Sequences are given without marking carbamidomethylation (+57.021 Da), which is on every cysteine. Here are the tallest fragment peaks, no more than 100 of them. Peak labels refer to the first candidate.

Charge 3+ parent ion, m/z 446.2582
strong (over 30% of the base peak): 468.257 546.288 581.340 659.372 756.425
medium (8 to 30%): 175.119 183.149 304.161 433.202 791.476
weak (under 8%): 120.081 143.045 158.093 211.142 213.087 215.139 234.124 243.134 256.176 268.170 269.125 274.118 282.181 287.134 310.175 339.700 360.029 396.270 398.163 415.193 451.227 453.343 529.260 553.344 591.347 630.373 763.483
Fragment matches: 468.257 b4; 581.340 b5; 756.425 y6; 546.288 y4; 659.372 y5; 304.161 y2; 433.202 y3; 183.149 int LP-CO; 175.119 y1; 791.476 b7; 211.142 int LP; 763.483 a7; 553.344 a5; 256.176 b2; 451.227 b4-NH3; 158.093 y1-NH3; 339.700 b6++; 243.134 int LE; 415.193 y3-H2O; 215.139 int LE-CO; 529.260 y4-NH3; 287.134 y2-NH3; 120.081 b2-NH3++; 213.087 int PD
Peptide candidates:
- RVPDLPLLEER [high, 99%]
Modifications: none | Elemental formula: C59H101N17O18 | Monoisotopic mass: 1335.7510 Da | Mass error: +1.3 ppm | Explained intensity: 92% | Cleavages seen: 8 of 10 | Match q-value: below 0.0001 | Protein: FAD-binding domain-containing protein (SMACR_02762, A0A8S8ZFP4) | Observed mass: 1335.753 Da

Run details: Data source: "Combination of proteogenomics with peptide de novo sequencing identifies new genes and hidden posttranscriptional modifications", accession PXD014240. Organism: Sordaria macrospora. Peptides were generated by digestion with trypsin.